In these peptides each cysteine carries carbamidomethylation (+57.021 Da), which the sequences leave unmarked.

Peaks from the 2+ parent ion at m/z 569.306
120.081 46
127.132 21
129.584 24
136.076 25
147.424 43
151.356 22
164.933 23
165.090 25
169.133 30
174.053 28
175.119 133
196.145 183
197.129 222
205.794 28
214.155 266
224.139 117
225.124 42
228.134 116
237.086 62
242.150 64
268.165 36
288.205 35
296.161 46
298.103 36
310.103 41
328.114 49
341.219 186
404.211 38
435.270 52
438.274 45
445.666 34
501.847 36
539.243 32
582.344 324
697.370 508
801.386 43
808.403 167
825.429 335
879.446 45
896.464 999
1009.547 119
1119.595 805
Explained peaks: y1 at 175.119, y2 at 288.205, y3 at 435.270, y4 at 582.344, y5 at 697.370, y6 at 825.429, y7 at 896.464, y8 at 1009.547, b2 at 242.150, y6-NH3 at 808.403, y6-H2O(2+) at 404.211, y7-NH3 at 879.446, b2-H2O at 224.139, b2-NH3 at 225.124, b3-NH3 at 296.161, b5-NH3 at 539.243, a2 at 214.155, imm(F) at 120.081
Ranking:
  QLAQDFFLR	99%
PTMs: none
Molecular formula: C53H80N14O14
Share of listed intensity explained: 61%
Bonds covered: 8 of 8
Protein: RNA helicase (LOC113495785, A0A7E5VQB6)
Location: 7-15
Species: Trichoplusia ni
Measured neutral mass: 1136.597 Da

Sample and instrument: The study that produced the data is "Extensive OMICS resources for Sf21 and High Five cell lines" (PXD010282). Species listed for the study: Spodoptera frugiperda and Trichoplusia ni. Conditions of this sample: strain: High Five; material: cells; extract: tryptic peptides, high pH reversed-phase prefractionated; method: MaxQuant Andromeda peak list, HCD FTMS. Proteolysis was carried out with trypsin. The software merged each recognised isotope cluster into one peak at charge 1.